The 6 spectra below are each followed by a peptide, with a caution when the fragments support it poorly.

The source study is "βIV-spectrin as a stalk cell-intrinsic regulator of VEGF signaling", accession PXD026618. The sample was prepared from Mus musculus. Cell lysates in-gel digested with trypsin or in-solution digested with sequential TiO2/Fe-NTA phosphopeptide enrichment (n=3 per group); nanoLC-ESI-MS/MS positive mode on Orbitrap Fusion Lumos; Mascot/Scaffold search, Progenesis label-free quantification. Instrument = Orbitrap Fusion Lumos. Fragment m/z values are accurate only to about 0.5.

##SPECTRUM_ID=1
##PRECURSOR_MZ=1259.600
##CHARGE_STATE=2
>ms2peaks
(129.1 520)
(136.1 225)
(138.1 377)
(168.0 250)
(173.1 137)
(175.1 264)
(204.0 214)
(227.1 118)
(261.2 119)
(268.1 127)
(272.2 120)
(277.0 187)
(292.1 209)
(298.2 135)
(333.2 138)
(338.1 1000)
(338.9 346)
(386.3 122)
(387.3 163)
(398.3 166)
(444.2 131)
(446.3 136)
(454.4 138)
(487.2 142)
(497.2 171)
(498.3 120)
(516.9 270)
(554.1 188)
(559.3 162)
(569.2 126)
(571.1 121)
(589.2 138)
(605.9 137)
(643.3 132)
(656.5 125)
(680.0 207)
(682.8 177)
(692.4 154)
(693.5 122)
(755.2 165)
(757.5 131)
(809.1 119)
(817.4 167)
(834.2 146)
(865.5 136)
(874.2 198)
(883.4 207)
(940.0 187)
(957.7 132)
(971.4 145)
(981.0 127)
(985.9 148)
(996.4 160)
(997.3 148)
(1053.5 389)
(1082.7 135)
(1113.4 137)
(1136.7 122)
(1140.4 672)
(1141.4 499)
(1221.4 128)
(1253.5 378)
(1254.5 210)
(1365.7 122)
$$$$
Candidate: [Gln->pyro-Glu]-QVYKGEEATFQISGLQSNTDYR isolated at M+1
Confidence in the match: 0.99
Protein match: Fibronectin type III domain-containing protein 3B (Fndc3b, Q6NWW9)
Measured neutral mass: 2517.185 Da (M+1 peak)
Stretches of unproven order: Q1-G5, A8-Q11, S17-N18, T19-D20
Matched peaks: 175.1 -> y1, 338.1 -> y2, 554.1 -> y4, 755.2 -> y6, 883.4 -> y7, 996.4 -> y8, 1053.5 -> y9, 1140.4 -> y10, 1253.5 -> y11, 559.3 -> b5, 817.4 -> b7, 971.4 -> b9-H2O, 136.1 -> immonium Y, 1141.4 -> y10 isotope, 1254.5 -> y11 isotope

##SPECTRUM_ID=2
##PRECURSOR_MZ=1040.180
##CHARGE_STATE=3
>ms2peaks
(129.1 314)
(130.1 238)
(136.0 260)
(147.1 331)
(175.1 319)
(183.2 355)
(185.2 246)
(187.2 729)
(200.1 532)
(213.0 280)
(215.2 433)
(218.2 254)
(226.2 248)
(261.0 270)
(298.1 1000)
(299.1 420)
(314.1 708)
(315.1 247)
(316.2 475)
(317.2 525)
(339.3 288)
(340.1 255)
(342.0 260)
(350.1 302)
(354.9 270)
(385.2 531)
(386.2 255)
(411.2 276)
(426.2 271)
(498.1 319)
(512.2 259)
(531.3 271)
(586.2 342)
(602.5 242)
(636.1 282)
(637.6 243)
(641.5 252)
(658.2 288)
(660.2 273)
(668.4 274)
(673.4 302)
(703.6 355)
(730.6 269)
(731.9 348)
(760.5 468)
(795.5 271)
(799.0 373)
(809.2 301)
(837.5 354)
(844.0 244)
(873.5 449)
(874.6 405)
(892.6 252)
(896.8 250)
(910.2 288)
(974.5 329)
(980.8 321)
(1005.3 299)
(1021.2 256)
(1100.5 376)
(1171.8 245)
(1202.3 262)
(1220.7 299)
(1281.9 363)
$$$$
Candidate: ANQAIQM[Oxidation]ACQSLGEPGCTQAQVLSAATIVAK
Confidence in the match: 0.98
Protein match: Talin-1 (Tln1, P26039)
Measured neutral mass: 3117.518 Da
Stretches of unproven order: A1-Q3, Q6-T18, Q21-V22, T27-I28
Matched peaks: 147.1 -> y1, 218.2 -> y2, 317.2 -> y3, 531.3 -> y5, 602.5 -> y6, 673.4 -> y7, 760.5 -> y8, 873.5 -> y9, 1100.5 -> y11, 1171.8 -> y12, 314.1 -> b3, 385.2 -> b4, 498.1 -> b5, 910.2 -> b18^2, 974.5 -> b19^2, 129.1 -> y1-H2O, 200.1 -> y2-H2O

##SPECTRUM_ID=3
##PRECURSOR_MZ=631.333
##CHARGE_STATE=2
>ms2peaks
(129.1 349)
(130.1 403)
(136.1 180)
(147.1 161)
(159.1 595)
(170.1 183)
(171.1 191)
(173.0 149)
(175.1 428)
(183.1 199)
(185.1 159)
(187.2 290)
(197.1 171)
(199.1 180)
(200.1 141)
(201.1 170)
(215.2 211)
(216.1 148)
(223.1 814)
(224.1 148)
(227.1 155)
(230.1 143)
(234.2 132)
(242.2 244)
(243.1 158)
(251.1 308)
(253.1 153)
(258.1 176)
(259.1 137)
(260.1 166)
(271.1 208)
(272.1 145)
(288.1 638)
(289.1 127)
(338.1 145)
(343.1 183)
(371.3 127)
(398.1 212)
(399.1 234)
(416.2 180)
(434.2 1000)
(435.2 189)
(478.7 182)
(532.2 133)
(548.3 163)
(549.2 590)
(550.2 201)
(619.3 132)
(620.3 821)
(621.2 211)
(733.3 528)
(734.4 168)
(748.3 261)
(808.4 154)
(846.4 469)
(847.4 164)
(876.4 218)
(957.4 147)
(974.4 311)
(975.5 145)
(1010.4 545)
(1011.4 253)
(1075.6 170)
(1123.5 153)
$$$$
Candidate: none found
Measured neutral mass: 1260.651 Da

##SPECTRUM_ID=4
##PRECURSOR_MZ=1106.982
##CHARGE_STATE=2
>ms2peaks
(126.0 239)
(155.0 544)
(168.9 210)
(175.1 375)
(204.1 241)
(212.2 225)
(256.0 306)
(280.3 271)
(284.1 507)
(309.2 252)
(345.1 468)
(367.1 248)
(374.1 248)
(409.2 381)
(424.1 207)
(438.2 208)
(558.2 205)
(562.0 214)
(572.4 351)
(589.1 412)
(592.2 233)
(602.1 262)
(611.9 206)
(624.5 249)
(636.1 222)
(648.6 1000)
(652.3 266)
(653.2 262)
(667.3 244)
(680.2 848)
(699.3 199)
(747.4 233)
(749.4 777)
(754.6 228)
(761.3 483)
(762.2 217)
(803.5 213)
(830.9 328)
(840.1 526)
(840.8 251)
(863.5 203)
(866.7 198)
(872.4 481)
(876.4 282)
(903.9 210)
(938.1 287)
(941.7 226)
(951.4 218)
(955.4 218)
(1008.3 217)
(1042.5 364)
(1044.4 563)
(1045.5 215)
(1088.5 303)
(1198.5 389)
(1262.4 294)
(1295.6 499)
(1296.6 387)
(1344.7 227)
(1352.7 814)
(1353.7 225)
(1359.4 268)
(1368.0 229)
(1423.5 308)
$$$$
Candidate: not identified
Measured neutral mass: 2211.949 Da

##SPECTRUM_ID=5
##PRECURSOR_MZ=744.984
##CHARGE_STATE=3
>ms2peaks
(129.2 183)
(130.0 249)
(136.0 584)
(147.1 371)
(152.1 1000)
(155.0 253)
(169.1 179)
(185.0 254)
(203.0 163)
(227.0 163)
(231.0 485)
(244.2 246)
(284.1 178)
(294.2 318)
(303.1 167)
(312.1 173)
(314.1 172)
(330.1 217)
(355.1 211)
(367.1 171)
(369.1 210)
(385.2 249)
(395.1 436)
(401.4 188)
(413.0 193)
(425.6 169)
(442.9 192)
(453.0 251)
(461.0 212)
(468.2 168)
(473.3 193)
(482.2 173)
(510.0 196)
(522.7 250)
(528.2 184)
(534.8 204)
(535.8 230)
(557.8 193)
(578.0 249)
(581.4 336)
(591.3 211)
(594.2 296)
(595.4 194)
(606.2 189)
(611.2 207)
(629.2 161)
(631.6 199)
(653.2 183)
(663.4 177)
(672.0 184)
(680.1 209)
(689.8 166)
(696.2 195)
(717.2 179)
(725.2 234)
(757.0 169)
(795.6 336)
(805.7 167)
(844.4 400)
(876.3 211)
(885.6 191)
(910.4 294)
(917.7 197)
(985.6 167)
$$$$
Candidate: unidentified
Measured neutral mass: 2231.930 Da

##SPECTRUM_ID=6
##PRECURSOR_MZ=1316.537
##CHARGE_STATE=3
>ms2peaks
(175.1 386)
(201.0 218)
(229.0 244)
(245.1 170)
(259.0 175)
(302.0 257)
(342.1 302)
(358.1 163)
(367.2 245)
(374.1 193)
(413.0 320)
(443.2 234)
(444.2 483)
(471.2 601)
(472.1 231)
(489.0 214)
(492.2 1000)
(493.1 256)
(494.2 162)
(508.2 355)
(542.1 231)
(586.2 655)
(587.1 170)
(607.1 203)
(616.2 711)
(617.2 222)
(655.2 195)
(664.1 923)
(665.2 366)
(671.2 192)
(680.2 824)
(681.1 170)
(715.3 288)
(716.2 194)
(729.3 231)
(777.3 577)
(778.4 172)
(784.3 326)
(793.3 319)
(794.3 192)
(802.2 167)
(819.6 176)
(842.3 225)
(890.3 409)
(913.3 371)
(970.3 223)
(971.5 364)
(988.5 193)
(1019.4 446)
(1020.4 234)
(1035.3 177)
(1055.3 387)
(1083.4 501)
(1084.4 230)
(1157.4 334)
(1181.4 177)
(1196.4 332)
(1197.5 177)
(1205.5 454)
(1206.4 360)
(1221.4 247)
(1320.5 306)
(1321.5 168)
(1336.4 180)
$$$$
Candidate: no peptide assigned
Measured neutral mass: 3946.589 Da